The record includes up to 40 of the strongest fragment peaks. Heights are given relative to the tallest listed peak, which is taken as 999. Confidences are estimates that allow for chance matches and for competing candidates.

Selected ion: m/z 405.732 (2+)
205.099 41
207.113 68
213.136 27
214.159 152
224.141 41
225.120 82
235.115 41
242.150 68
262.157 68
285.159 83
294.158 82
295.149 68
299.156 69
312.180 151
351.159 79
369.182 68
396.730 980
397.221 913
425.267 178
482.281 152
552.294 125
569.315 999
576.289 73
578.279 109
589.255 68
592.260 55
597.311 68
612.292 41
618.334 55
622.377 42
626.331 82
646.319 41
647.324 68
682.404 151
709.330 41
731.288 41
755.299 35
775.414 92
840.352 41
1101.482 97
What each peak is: [(312.18, "y(2) +HR"), (425.27, "y(3) +L"), (482.28, "y(4) +G"), (569.32, "y(5) +S"), (285.16, "y(5)^2"), (682.40, "y(6) +L"), (242.15, "b(2) +QL"), (295.15, "y(2)-NH3"), (552.29, "y(5)-NH3"), (224.14, "b(2)-H2O"), (225.12, "b(2)-NH3"), (369.18, "b(4)-NH3"), (618.33, "b(6)-H2O"), (396.73, "precursor-H2O^2"), (397.22, "precursor-NH3^2")]
Possible peptides: {"QLSGLHR": "99%"}
PTMs: none
Formula: C34H59N13O10
Theoretical neutral mass: 809.4508 Da
Explained intensity: 72%
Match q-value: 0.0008
Precursor neutral mass: 809.449 Da
Residues whose order the peaks leave open: H6-R7

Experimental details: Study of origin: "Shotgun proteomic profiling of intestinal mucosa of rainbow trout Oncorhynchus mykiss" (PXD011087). The sample was obtained from Oncorhynchus mykiss. The sample was digested using trypsin. Recorded on TripleTOF 5600.